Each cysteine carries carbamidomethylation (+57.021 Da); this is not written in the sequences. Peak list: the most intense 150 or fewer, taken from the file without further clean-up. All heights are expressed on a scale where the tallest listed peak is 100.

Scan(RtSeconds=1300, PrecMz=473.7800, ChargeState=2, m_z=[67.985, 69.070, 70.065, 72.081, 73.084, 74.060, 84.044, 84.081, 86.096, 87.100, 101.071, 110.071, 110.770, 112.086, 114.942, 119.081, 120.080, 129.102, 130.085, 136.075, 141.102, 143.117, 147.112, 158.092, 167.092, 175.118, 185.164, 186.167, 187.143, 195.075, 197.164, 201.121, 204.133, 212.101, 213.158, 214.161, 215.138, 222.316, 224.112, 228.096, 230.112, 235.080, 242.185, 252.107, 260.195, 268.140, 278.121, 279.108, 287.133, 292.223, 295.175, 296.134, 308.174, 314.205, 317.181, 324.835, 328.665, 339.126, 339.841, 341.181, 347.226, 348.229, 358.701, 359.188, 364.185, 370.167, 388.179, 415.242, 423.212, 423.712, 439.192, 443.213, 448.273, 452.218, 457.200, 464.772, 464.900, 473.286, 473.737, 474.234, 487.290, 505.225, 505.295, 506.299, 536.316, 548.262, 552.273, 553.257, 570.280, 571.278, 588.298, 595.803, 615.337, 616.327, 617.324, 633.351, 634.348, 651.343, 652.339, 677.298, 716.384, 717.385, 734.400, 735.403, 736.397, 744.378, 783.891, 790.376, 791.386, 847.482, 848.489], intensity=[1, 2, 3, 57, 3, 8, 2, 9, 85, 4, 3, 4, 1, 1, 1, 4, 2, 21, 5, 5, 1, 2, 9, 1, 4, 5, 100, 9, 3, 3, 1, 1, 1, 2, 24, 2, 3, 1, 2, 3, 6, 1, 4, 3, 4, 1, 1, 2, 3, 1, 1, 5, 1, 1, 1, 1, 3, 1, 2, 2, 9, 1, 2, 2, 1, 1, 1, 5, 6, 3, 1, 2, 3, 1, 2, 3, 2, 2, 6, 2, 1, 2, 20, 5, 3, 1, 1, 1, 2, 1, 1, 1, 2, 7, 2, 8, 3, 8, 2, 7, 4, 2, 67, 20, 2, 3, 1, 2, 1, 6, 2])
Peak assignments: Imm-V = 72.08 | Imm-V iso1 = 73.08 | Imm-T = 74.06 | Imm-Q-NH3 = 84.04 | Imm-K-NH3 = 84.08 | Imm-L/I = 86.10 | Imm-L/I iso1 = 87.10 | Imm-Q = 101.07 | y1-H2O = 129.10 | y1-NH3 = 130.09 | y1 = 147.11 | a2 = 185.16 | a2 iso1 = 186.17 | int IT-CO = 187.14 | int SL = 201.12 | int TQ-H2O = 212.10 | b2 = 213.16 | b2 iso1 = 214.16 | int IT = 215.14 | int TQ = 230.11 | y2-H2O = 242.19 | y2 = 260.20 | int TQG = 287.13 | y6-H2O++ = 308.17 | b3 = 314.21 | y6++ = 317.18 | y3 = 347.23 | y3 iso1 = 348.23 | y7-H2O++ = 358.70 | y7-NH3++ = 359.19 | int TQGT = 388.18 | y8-H2O++ = 415.24 | y4 = 448.27 | precursor-H2O++ = 464.77 | y5 = 505.30 | y5 iso1 = 506.30 | y6-H2O = 615.34 | y6-NH3 = 616.33 | y6 = 633.35 | y7-H2O = 716.38 | y7-H2O iso1 = 717.39 | y7 = 734.40 | y7 iso1 = 735.40 | y8 = 847.48 | y8 iso1 = 848.49
Leading candidate: VITQGTSLK
Confidence: confident
Mods: none
Elemental formula: C41H75N11O14
Calculated monoisotopic mass: 945.5495 Da
Matched intensity: 78%
Bonds covered: 8 of 8
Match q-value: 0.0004
Protein: D-3-phosphoglycerate dehydrogenase (PHGDH, O43175)
Location: 356-364
Peptide ends: one end was not made by the enzyme
Order not shown by the fragments: none

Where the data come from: Source organism: Homo sapiens. The study asks how CAD (trifunctional carbamoyl-phosphate synthase, aspartate transcarbamoylase, dihydroorotase) promotes cancer cell proliferation. FLAG-tagged CAD was affinity-purified from stably expressing HepG2 cells, and co-purifying proteins were identified by tandem mass spectrometry. Sample details: strain: HepG2; material: cell lysate; genotype: stable expression of FLAG-tagged CAD; treatment: pull-down with bait FLAG-CAD; extract: anti-FLAG M2 affinity purification, on-bead tryptic digest. The protease here was trypsin. Instrument = Q Exactive; fragmentation = HCD.